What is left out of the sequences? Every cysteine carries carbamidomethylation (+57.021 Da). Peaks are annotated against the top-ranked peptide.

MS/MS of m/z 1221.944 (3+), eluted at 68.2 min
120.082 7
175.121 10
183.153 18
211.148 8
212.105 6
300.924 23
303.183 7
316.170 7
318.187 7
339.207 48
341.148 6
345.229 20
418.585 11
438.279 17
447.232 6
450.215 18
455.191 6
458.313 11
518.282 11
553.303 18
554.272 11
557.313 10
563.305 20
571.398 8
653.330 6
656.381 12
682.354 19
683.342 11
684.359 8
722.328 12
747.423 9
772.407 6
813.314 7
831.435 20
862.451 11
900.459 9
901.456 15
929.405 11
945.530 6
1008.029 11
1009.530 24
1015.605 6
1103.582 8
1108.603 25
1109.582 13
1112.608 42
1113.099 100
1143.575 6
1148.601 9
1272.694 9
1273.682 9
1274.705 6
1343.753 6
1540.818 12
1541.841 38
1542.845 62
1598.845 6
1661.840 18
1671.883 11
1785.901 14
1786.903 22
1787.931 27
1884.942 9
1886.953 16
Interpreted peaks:
175.121: y1 +R
303.183: y2 +Q
450.215: y3 +M[Oxidation]
563.305: y4 +I
747.423: y6 +AI
862.451: y7 +D
1009.530: y8 +F
1108.603: y9 +V
1661.840: y14
831.435: y14^2
929.405: b9
945.530: y8-CH4SO
1886.953: y16-NH3
813.314: b8-NH3
318.187: internal IFG
341.148: internal EPN
447.232: internal DAIF
455.191: internal PNEN
653.330: internal PNENVV
120.082: Imm-F
Sequence: QDGTQNGEVTLNDAIFGIEPNENVVFDAIIM[Oxidation]QR, probability 0.90
Elemental formula: C157H247N43O56S
Calculated mass: 3662.7523 Da
Bonds covered: 10 of 32
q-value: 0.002
Residues the ladder does not order: Q1-V9, T10-E19, P20-V24, A28-I29
Likely co-fragmented peptide: FAPIQVDEPTAEEAEEILLGLR (2+), giving b3 316.170, y3 345.229, y4 458.313, b5 557.313, y5 571.398, b6 656.381, b8 900.459

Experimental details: The peptides come from proteins digested with trypsin. The measurements used Q Exactive HF-X as the mass spectrometer and HCD for fragmentation.